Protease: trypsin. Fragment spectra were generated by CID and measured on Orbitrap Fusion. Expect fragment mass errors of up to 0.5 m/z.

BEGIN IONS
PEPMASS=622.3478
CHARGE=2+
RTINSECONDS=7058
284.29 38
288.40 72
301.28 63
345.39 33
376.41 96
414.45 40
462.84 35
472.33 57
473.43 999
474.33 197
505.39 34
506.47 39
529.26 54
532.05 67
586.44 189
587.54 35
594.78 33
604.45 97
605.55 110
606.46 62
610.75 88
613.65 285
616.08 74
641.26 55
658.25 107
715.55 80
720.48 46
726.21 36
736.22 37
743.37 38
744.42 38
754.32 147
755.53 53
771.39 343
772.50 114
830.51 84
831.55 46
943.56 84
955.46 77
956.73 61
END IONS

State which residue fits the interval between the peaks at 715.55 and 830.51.
The gap equals 114.96 and corresponds to aspartate (D), which has a residue mass of 115.03.

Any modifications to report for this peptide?
Yes, as follows: a TMT 6/10/11-plex tag on K8.

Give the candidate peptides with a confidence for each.
1. WNLDELPK[TMT6plex] | very high

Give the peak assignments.
376.41	y1
473.43	y2
586.44	y3
715.55	y4
830.51	y5
943.56	y6
472.33	y6^2
301.28	b2
529.26	b4
658.25	b5
771.39	b6
641.26	b5-NH3
754.32	b6-NH3
743.37	a6
613.65	parent-H2O^2
474.33	y2 iso1
587.54	y3 iso1
772.50	b6 iso1
831.55	y5 iso1

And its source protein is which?
Probable ATP-dependent RNA helicase DDX5 (Ddx5, Q61656), residues 46 to 53 (not unique: other genes encoding it, 1).

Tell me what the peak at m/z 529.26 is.
m/z 529.26 is assigned as b4, that is, the first 4 residues (WNLD), charge 1+.